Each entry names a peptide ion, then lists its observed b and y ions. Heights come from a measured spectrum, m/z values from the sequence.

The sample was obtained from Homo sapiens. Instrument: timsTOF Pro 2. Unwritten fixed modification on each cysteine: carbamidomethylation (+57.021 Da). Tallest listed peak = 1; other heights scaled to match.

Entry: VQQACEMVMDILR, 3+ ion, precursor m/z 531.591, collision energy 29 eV
pic 401.287 / 0.397 [y3]
pic 427.230 / 0.201 [b4]
pic 516.314 / 0.314 [y4]
pic 587.261 / 0.227 [b5]
pic 647.354 / 1.000 [y5]
pic 716.303 / 0.686 [b6]
pic 746.423 / 0.681 [y6]
pic 847.344 / 0.179 [b7]
pic 877.463 / 0.262 [y7]
pic 946.412 / 0.087 [b8]

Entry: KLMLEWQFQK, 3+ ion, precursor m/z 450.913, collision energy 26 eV
pic 373.227 / 0.610 [b3]
pic 422.240 / 0.376 [y3]
pic 486.311 / 0.298 [b4]
pic 550.298 / 0.482 [y4]
pic 602.813 / 1.000 [b9 2+]
pic 615.353 / 0.312 [b5]
pic 736.378 / 0.277 [y5]
pic 801.433 / 0.354 [b6]
pic 865.420 / 0.149 [y6]
pic 929.491 / 0.468 [b7]

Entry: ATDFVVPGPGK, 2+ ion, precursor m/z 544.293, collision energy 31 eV
pic 288.119 / 1.000 [b3]
pic 358.208 / 0.323 [y4]
pic 435.187 / 0.151 [b4]
pic 455.261 / 0.849 [y5]
pic 534.256 / 0.481 [b5]
pic 554.330 / 0.391 [y6]
pic 633.324 / 0.290 [b6]
pic 653.398 / 0.421 [y7]
pic 787.398 / 0.205 [b8]
pic 800.466 / 0.431 [y8]
pic 915.493 / 0.421 [y9]
pic 1016.541 / 0.219 [y10]

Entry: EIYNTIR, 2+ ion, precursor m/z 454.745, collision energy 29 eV
pic 288.203 / 0.938 [y2]
pic 389.251 / 1.000 [y3]
pic 503.294 / 0.958 [y4]
pic 666.357 / 0.812 [y5]
pic 734.372 / 0.552 [b6]
pic 779.441 / 0.583 [y6]

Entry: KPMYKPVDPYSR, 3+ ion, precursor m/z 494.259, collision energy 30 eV
pic 520.259 / 0.955 [b4]
pic 522.267 / 0.528 [y4]
pic 637.294 / 1.000 [y5]
pic 833.415 / 1.000 [y7]
pic 961.510 / 0.865 [y8]

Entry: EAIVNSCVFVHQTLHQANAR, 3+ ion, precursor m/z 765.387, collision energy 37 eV
pic 201.087 / 0.204 [b2]
pic 314.171 / 0.392 [b3]
pic 360.199 / 0.194 [y3]
pic 431.236 / 0.256 [y4]
pic 527.282 / 0.361 [b5]
pic 559.295 / 0.392 [y5]
pic 588.305 / 0.346 [y10 2+]
pic 614.314 / 0.222 [b6]
pic 637.839 / 0.407 [y11 2+]
pic 696.354 / 0.194 [y6]
pic 711.373 / 0.688 [y12 2+]
pic 760.908 / 0.318 [y13 2+]
pic 774.345 / 0.120 [b7]
pic 809.438 / 0.256 [y7]
pic 840.923 / 0.315 [y14 2+]
pic 868.433 / 0.191 [b15 2+]
pic 873.413 / 0.068 [b8]
pic 884.439 / 0.855 [y15 2+]
pic 910.485 / 0.108 [y8]
pic 932.462 / 0.198 [b16 2+]
pic 941.460 / 0.673 [y16 2+]
pic 990.995 / 1.000 [y17 2+]
pic 1038.544 / 0.213 [y9]
pic 1047.537 / 0.398 [y18 2+]
pic 1175.603 / 0.198 [y10]
pic 1256.609 / 0.170 [b11]
pic 1274.671 / 0.028 [y11]
pic 1421.740 / 0.201 [y12]

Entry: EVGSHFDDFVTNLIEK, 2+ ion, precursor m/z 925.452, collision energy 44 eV
pic 276.155 / 0.706 [y2]
pic 389.239 / 0.539 [y3]
pic 502.324 / 0.902 [y4]
pic 616.366 / 0.363 [y5]
pic 657.299 / 0.402 [b6]
pic 717.414 / 0.500 [y6]
pic 772.326 / 1.000 [b7]
pic 816.483 / 0.824 [y7]
pic 887.353 / 0.833 [b8]
pic 963.551 / 0.569 [y8]
pic 1034.421 / 0.431 [b9]
pic 1078.578 / 0.618 [y9]
pic 1133.490 / 0.627 [b10]
pic 1193.605 / 0.637 [y10]
pic 1234.537 / 0.304 [b11]
pic 1340.673 / 0.520 [y11]
pic 1348.580 / 0.333 [b12]
pic 1461.664 / 0.412 [b13]

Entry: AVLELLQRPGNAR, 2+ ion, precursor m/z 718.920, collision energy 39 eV
pic 246.156 / 0.705 [y2]
pic 284.197 / 0.838 [b3]
pic 413.239 / 0.467 [b4]
pic 514.273 / 0.933 [y5]
pic 526.324 / 0.771 [b5]
pic 639.408 / 0.390 [b6]
pic 670.374 / 0.552 [y6]
pic 767.466 / 0.543 [b7]
pic 911.517 / 0.962 [y8]
pic 923.567 / 0.762 [b8]
pic 1024.601 / 0.562 [y9]
pic 1077.641 / 0.590 [b10]
pic 1191.684 / 1.000 [b11]
pic 1262.722 / 0.524 [b12]

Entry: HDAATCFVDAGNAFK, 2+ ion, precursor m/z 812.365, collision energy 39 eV
pic 253.093 / 0.943 [b2]
pic 324.130 / 0.756 [b3]
pic 395.167 / 0.610 [b4]
pic 496.215 / 0.699 [b5]
pic 536.283 / 0.569 [y5]
pic 607.320 / 0.423 [y6]
pic 656.246 / 0.642 [b6]
pic 722.347 / 0.415 [y7]
pic 803.314 / 0.488 [b7]
pic 821.415 / 1.000 [y8]
pic 902.383 / 0.244 [b8]
pic 968.484 / 0.163 [y9]
pic 1017.409 / 0.480 [b9]
pic 1128.514 / 0.553 [y10]
pic 1259.511 / 0.171 [b12]
pic 1371.636 / 0.561 [y13]
pic 1477.616 / 0.406 [b14]

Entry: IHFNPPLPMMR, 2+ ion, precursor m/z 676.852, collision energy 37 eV
pic 251.150 / 0.671 [b2]
pic 398.219 / 1.000 [b3]
pic 512.262 / 0.842 [b4]
pic 534.253 / 0.408 [y4]
pic 609.314 / 0.395 [b5]
pic 647.337 / 0.493 [y5]
pic 706.367 / 0.158 [b6]
pic 744.390 / 0.553 [y6]
pic 819.451 / 0.059 [b7]
pic 841.442 / 0.553 [y7]
pic 955.485 / 0.460 [y8]
pic 1102.554 / 0.566 [y9]

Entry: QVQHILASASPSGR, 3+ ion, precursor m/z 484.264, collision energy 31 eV
pic 303.672 / 0.260 [b5 2+]
pic 319.172 / 0.422 [y3]
pic 356.193 / 0.229 [b3]
pic 360.214 / 0.251 [b6 2+]
pic 395.732 / 0.413 [b7 2+]
pic 416.225 / 1.000 [y4]
pic 493.252 / 0.316 [b4]
pic 503.257 / 0.875 [y5]
pic 548.299 / 0.383 [y11 2+]
pic 574.294 / 0.601 [y6]
pic 606.336 / 0.235 [b5]
pic 661.326 / 0.338 [y7]
pic 719.420 / 0.215 [b6]
pic 732.363 / 0.374 [y8]
pic 790.457 / 0.265 [b7]
pic 845.448 / 0.257 [y9]
pic 877.489 / 0.254 [b8]
pic 948.526 / 0.129 [b9]
pic 958.532 / 0.201 [y10]
pic 1035.558 / 0.226 [b10]

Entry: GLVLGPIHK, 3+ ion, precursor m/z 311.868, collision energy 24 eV
pic 284.172 / 0.397 [y2]
pic 397.256 / 0.529 [y3]
pic 494.309 / 0.402 [y4]
pic 551.330 / 1.000 [y5]
pic 664.414 / 0.661 [y6]
pic 763.482 / 0.233 [y7]

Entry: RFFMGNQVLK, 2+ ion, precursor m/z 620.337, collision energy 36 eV
pic 260.197 / 0.460 [y2]
pic 304.177 / 0.143 [b2]
pic 359.265 / 0.263 [y3]
pic 451.245 / 0.169 [b3]
pic 487.324 / 0.096 [y4]
pic 582.286 / 0.837 [b4]
pic 601.367 / 0.166 [y5]
pic 639.307 / 0.490 [b5]
pic 658.388 / 0.201 [y6]
pic 753.350 / 0.840 [b6]
pic 789.429 / 0.016 [y7]
pic 881.409 / 1.000 [b7]
pic 936.497 / 0.077 [y8]
pic 980.477 / 0.874 [b8]
pic 1083.566 / 0.086 [y9]
pic 1093.561 / 0.217 [b9]